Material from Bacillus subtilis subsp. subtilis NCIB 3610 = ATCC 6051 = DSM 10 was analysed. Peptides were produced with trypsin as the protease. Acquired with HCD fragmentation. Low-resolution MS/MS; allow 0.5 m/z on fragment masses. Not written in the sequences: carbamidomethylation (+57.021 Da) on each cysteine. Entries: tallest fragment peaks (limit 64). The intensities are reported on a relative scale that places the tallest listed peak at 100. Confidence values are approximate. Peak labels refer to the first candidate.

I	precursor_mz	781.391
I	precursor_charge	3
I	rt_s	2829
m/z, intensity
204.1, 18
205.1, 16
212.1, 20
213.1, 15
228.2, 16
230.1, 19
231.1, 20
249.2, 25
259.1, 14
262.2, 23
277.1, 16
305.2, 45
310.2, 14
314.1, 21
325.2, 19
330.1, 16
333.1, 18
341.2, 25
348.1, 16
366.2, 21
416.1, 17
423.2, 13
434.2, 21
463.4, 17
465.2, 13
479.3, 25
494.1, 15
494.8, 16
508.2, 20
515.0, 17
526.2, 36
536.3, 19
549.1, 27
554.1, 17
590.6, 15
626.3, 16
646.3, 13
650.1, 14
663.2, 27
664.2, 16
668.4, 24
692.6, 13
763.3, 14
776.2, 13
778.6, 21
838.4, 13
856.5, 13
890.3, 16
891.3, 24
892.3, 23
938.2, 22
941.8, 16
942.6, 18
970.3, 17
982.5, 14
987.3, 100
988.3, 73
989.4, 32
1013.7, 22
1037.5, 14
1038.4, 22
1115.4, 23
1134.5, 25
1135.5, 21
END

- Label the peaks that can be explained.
  y2 (204.1), y3 (305.2), y4 (434.2), y5 (549.1), y6 (663.2), y7 (776.2), y8 (890.3), y9 (987.3), y10 (1134.5), y14(2+) (778.6), y16(2+) (856.5), y22(2+) (1115.4), y9 isotope (988.3), y10 isotope (1135.5)

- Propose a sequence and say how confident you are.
  IGFGANAVGGHNLFPNLNDETGK - 99%

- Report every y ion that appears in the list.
  y2, y3, y4, y5, y6, y7, y8, y9, y10, y14, y16 and y22.

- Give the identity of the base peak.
  Ion: y9. m/z: 987.3. Corresponds to the last 9 residues (PNLNDETGK), charge 1+.

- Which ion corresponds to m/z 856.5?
  Identity of m/z 856.5: y16(2+) - the last 16 residues (VGGHNLFPNLNDETGK), charge 2+.

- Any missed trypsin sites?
  Missed cleavages: none.